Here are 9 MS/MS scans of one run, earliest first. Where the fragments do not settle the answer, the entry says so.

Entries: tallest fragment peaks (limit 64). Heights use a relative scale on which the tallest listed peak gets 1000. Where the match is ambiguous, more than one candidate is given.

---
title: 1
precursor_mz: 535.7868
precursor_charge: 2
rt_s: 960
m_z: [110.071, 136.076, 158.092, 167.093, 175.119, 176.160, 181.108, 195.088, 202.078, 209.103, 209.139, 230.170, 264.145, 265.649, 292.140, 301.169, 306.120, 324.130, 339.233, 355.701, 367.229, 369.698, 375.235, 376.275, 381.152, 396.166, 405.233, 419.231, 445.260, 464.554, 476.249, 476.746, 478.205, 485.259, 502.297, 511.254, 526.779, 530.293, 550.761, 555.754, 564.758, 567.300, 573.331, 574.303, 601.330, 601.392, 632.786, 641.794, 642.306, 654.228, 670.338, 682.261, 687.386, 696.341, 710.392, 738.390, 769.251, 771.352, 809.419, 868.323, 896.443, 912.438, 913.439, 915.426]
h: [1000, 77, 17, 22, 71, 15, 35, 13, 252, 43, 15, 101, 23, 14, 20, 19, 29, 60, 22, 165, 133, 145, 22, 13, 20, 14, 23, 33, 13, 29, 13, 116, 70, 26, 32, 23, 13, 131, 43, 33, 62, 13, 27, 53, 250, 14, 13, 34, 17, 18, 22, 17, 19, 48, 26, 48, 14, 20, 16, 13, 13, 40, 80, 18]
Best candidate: [TMT6plex]-SSYELSR (35%)
Fragment ions: y1 = 175.119, y3 = 375.235, b3 = 567.300, b4 = 696.341, b5 = 809.419, b6 = 896.443, y1-NH3 = 158.092, precursor-H2O(2+) = 526.779, Y immonium = 136.076, tag ion = 230.170

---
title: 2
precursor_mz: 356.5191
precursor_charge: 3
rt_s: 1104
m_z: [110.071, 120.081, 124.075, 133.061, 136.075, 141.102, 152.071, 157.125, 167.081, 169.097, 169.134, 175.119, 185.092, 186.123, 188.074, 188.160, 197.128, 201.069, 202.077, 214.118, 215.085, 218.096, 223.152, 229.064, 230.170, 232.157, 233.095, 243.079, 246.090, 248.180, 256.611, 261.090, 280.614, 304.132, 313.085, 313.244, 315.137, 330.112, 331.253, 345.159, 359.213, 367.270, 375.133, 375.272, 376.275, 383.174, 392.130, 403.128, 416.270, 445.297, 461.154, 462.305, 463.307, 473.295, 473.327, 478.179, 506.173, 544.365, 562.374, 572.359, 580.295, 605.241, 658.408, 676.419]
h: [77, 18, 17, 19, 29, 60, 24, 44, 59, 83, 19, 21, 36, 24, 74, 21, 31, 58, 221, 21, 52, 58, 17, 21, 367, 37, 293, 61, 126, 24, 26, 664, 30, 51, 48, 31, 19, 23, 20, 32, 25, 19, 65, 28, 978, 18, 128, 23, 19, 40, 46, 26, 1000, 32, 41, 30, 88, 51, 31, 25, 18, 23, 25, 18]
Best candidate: MEMNVSK[TMT6plex] (95%)
Mods: a TMT 6/10/11-plex tag on K7; Share of listed intensity explained: 73%; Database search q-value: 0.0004
Fragment ions: y1 = 376.275, y2 = 463.307, y2(2+) = 232.157, y3 = 562.374, y4 = 676.419, b2 = 261.090, b3 = 392.130, b4 = 506.173, b5 = 605.241, y2-H2O = 445.297, y2-H2O(2+) = 223.152, y3-H2O = 544.365, y4-H2O = 658.408, b2-H2O = 243.079, a2 = 233.095, a4 = 478.179, internal NV-CO = 186.123, internal NV = 214.118, internal MN-CO = 218.096, internal MN = 246.090, internal MNV = 345.159, internal EMN = 375.133, tag ion = 230.170

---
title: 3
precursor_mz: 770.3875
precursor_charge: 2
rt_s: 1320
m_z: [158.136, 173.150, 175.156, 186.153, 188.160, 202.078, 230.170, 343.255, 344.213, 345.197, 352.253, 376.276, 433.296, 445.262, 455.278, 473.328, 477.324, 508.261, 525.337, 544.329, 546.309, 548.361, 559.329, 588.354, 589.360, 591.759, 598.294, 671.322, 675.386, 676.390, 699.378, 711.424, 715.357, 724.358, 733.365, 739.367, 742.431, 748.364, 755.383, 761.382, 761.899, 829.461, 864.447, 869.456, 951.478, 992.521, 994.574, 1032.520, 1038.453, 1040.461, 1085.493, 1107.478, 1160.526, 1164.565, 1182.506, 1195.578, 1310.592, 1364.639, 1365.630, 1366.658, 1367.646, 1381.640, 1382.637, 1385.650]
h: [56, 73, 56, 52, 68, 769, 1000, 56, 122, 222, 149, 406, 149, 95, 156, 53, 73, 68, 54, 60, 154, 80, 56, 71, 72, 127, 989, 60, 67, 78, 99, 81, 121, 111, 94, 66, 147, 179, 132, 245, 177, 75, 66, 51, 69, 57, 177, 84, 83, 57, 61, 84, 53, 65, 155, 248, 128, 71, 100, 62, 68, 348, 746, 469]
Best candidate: [TMT6plex]-DYYSPTEGK[TMT6plex] and a sodium ion in place of a proton (+21.982 Da), position not fixed by the fragments (90%)
Fragment ions: y1 = 376.276, y2 = 433.296, y6 = 869.456, y7 = 1032.520, y8 = 1195.578, y8(2+) = 598.294, b1 = 345.197, b2 = 508.261, b3 = 671.322, b7 = 1107.478, precursor-H2O(2+) = 761.382, tag ion = 230.170

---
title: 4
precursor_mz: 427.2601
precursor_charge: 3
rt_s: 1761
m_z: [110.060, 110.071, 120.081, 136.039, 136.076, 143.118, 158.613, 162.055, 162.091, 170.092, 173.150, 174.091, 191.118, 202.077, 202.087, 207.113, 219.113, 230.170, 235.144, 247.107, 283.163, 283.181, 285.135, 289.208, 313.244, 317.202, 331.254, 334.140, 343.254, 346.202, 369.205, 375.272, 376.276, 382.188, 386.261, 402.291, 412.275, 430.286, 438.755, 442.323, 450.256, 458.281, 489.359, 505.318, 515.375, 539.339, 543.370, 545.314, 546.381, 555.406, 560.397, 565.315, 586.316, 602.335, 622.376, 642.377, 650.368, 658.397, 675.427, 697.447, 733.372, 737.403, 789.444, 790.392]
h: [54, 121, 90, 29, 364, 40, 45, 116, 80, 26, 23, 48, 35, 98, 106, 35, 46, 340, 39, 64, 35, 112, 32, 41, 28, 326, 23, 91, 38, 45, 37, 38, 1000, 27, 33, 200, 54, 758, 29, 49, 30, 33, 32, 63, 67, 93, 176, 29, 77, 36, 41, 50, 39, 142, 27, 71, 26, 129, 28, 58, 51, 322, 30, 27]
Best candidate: [TMT6plex]-SLIDT[Dehydrated]YK[TMT6plex] (90%)
Mods: a TMT 6/10/11-plex tag on the N-terminus, dehydration on T5 and a TMT 6/10/11-plex tag on K7; Share of listed intensity explained: 62%; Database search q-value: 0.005
Fragment ions: y1 = 376.276, y2 = 539.339, y3 = 622.376, y4 = 737.403, y4(2+) = 369.205, b1 = 317.202, b2 = 430.286, b3 = 543.370, b4 = 658.397, b2-H2O = 412.275, a1 = 289.208, a2 = 402.291, a3 = 515.375, internal T[Dehydrated]Y-CO = 219.113, internal T[Dehydrated]Y = 247.107, Y immonium = 136.076, tag ion = 230.170

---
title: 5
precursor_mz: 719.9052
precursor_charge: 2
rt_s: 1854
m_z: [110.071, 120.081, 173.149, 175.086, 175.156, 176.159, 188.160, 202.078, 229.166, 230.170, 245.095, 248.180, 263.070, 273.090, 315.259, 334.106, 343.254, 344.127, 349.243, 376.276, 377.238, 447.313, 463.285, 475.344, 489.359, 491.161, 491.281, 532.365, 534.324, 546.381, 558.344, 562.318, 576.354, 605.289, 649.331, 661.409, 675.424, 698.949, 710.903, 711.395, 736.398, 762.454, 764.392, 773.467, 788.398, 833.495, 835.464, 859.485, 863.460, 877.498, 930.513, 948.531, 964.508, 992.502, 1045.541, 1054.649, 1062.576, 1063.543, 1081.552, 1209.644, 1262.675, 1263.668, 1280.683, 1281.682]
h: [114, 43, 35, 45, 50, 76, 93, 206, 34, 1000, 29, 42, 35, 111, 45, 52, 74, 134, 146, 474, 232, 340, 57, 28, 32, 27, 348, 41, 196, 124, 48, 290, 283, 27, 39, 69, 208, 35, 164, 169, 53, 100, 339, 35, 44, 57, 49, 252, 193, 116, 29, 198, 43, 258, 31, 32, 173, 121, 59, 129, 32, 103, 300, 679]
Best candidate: [TMT6plex]-FNAW[Oxidation]VEAK[TMT6plex] (90%)
Mods: a TMT 6/10/11-plex tag on the N-terminus, oxidation on W4 and a TMT 6/10/11-plex tag on K8; Share of listed intensity explained: 64%; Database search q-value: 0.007
Fragment ions: y1 = 376.276, y2 = 447.313, y3 = 576.354, y4 = 675.424, y5 = 877.498, y6 = 948.531, y7 = 1062.576, b1 = 377.238, b2 = 491.281, b3 = 562.318, b4 = 764.392, b5 = 863.460, b6 = 992.502, b7 = 1063.543, y3-H2O = 558.344, y5-H2O = 859.485, a1 = 349.243, a2 = 463.285, a3 = 534.324, a4 = 736.398, a5 = 835.464, a6 = 964.508, precursor-H2O(2+) = 710.903, precursor-NH3(2+) = 711.395, F immonium = 120.081, tag ion = 230.170

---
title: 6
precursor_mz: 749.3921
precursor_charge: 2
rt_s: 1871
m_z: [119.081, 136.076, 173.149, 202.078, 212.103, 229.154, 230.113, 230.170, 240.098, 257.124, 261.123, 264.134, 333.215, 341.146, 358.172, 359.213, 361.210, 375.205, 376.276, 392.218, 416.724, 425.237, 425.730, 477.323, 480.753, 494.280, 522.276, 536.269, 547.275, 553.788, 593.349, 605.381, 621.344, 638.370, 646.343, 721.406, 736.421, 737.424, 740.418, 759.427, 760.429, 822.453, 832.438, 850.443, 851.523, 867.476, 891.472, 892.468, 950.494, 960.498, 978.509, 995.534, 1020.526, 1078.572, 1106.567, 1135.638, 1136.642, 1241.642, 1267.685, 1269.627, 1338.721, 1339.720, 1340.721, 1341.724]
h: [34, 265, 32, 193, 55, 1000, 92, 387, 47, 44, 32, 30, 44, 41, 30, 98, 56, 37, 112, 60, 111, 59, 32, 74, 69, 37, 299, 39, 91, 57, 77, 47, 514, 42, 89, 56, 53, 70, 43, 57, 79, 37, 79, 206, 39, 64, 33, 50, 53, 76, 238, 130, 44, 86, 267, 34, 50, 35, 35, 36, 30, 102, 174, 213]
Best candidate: [TMT6plex]-EYVQTQQYPL (99%)
Mods: a TMT 6/10/11-plex tag on the N-terminus; Share of listed intensity explained: 60%; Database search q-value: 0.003
Fragment ions: y2 = 229.154, y3 = 392.218, b1 = 359.213, b2 = 522.276, b3 = 621.344, b5 = 850.443, b6 = 978.509, b7 = 1106.567, b8 = 1269.627, b5-H2O = 832.438, b6-H2O = 960.498, a2 = 494.280, a3 = 593.349, a5 = 822.453, a7 = 1078.572, a8 = 1241.642, internal QT-H2O = 212.103, internal QT = 230.113, internal QQ = 257.124, internal YP = 261.123, internal QTQ = 358.172, Y immonium = 136.076, tag ion = 230.170

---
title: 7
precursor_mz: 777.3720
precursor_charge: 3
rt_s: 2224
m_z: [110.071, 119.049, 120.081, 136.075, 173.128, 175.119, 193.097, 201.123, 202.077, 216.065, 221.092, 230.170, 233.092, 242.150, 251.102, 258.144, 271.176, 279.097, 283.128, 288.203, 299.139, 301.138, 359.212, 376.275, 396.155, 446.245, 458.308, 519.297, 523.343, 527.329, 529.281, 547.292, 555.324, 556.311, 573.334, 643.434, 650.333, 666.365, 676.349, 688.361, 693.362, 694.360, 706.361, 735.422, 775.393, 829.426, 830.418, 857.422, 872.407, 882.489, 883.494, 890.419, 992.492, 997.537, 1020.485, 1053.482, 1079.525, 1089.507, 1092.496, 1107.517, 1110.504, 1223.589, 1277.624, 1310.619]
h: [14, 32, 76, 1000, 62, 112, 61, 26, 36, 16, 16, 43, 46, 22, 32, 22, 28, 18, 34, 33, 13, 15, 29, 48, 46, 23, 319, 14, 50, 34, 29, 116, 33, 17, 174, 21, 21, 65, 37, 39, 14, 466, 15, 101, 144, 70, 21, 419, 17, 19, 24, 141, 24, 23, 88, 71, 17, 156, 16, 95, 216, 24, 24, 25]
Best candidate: [TMT6plex]-ESTFYYSLGYDSDN[Deamidated]GIIR (99%)
Mods: a TMT 6/10/11-plex tag on the N-terminus and deamidation on N14; Share of listed intensity explained: 87%; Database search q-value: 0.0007
Fragment ions: y1 = 175.119, y2 = 288.203, y4 = 458.308, y5 = 573.334, y6 = 688.361, y7 = 775.393, y8 = 890.419, y9 = 1053.482, y10 = 1110.504, y11 = 1223.589, y12 = 1310.619, b1 = 359.212, b2 = 446.245, b3 = 547.292, b4 = 694.360, b5 = 857.422, b6 = 1020.485, b7 = 1107.517, b9 = 1277.624, y2-NH3 = 271.176, y5-NH3 = 556.311, y8-H2O = 872.407, y10-H2O = 1092.496, b3-H2O = 529.281, b4-H2O = 676.349, b7-H2O = 1089.507, a3 = 519.297, a4 = 666.365, a5 = 829.426, a6 = 992.492, a7 = 1079.525, internal SL-CO = 173.128, internal GY-CO = 193.097, internal SL = 201.123, internal GY = 221.092, internal YS-H2O = 233.092, internal YS = 251.102, internal SLG = 258.144, internal YD = 279.097, F immonium = 120.081, Y immonium = 136.075, tag ion = 230.170

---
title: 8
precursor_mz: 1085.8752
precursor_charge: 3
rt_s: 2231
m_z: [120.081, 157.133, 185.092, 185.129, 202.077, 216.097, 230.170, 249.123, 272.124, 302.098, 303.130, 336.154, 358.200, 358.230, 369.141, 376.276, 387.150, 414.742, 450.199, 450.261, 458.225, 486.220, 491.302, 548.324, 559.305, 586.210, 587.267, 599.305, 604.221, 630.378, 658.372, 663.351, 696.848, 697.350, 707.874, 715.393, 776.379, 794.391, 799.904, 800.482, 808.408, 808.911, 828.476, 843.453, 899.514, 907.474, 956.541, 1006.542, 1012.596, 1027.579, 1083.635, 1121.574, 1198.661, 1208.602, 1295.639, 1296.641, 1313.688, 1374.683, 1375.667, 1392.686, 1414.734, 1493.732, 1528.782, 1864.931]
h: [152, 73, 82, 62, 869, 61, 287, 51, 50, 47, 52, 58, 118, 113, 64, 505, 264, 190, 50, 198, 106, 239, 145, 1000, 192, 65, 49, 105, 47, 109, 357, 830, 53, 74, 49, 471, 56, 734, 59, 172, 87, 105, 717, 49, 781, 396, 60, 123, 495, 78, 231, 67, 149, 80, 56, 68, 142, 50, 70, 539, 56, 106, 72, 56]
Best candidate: [TMT6plex]-QSNVGIAIADDTNSFTPSSDVIMN[Deamidated]GDK[TMT6plex] (99%)
Mods: a TMT 6/10/11-plex tag on the N-terminus, deamidation on N24 and a TMT 6/10/11-plex tag on K27; Share of listed intensity explained: 83%; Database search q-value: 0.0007
Fragment ions: y1 = 376.276, y2 = 491.302, y3 = 548.324, y4 = 663.351, y5 = 794.391, y6 = 907.474, y7 = 1006.542, y8 = 1121.574, y9 = 1208.602, y10 = 1295.639, y11 = 1392.686, y11(2+) = 696.848, y12 = 1493.732, b1 = 358.230, b3 = 559.305, b4 = 658.372, b5 = 715.393, b6 = 828.476, b7 = 899.514, b8 = 1012.596, b9 = 1083.635, b10 = 1198.661, b11 = 1313.688, b12 = 1414.734, b13 = 1528.782, y5-H2O = 776.379, y11-H2O = 1374.683, y11-NH3 = 1375.667, a4 = 630.378, a6 = 800.482, internal IA-CO = 157.133, internal PS = 185.092, internal IA = 185.129, internal TN = 216.097, internal FT = 249.123, internal PSS = 272.124, internal ADD = 302.098, internal TNS = 303.130, internal SFT = 336.154, internal PSSD = 387.150, internal TNSF = 450.199, internal PSSDV = 486.220, internal PSSDVI = 599.305, F immonium = 120.081, tag ion = 230.170, y11(2+) 13C = 697.350, y10 13C = 1296.641

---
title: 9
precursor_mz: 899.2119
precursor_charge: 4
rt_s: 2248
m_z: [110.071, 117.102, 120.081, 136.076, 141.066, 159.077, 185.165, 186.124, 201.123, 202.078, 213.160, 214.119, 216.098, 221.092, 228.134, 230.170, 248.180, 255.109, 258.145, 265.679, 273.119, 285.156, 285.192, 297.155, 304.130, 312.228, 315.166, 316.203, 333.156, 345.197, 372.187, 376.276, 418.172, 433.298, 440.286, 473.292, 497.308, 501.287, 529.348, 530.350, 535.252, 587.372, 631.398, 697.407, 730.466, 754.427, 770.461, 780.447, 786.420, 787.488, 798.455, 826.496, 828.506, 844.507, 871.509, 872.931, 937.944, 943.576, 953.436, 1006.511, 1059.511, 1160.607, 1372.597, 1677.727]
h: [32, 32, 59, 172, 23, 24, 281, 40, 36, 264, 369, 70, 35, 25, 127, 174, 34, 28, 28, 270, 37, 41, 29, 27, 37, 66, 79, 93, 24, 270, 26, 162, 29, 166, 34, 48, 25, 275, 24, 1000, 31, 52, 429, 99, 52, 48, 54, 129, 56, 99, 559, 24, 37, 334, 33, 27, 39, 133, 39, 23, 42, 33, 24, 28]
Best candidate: VIVQGFTGNEGTFHAGQMIEYGTNVVGGVTPGK[TMT6plex] (90%)
Mods: a TMT 6/10/11-plex tag on K33; Share of listed intensity explained: 67%; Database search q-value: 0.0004
Fragment ions: y1 = 376.276, y2 = 433.298, y3 = 530.350, y3(2+) = 265.679, y4 = 631.398, y4(2+) = 316.203, y5 = 730.466, y6 = 787.488, y7 = 844.507, y8 = 943.576, b2 = 213.160, b3 = 312.228, b4 = 440.286, b5 = 497.308, b18(2+) = 937.944, y6-NH3 = 770.461, y7-H2O = 826.496, a2 = 185.165, internal TG-H2O = 141.066, internal TG = 159.077, internal NV-CO = 186.124, internal VT = 201.123, internal NV = 214.119, internal TN = 216.098, internal YG = 221.092, internal VQ = 228.134, internal TGN-H2O = 255.109, internal GVT = 258.145, internal TGN = 273.119, internal VQG = 285.156, internal TNV-H2O = 297.155, internal TNV = 315.166, internal QGF = 333.156, internal GTNV = 372.187, H immonium = 110.071, F immonium = 120.081, Y immonium = 136.076, tag ion = 230.170

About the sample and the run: The analysed material came from Chryseobacterium sp. P567. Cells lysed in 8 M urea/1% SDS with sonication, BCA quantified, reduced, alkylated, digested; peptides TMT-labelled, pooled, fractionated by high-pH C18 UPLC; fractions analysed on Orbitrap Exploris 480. Sample conditions: strain: WX1; material: cells; time: 24 h; medium: doxycycline degradation medium. Protein cleavage by trypsin. Note that the data were acquired on Orbitrap Exploris 480 with HCD fragmentation.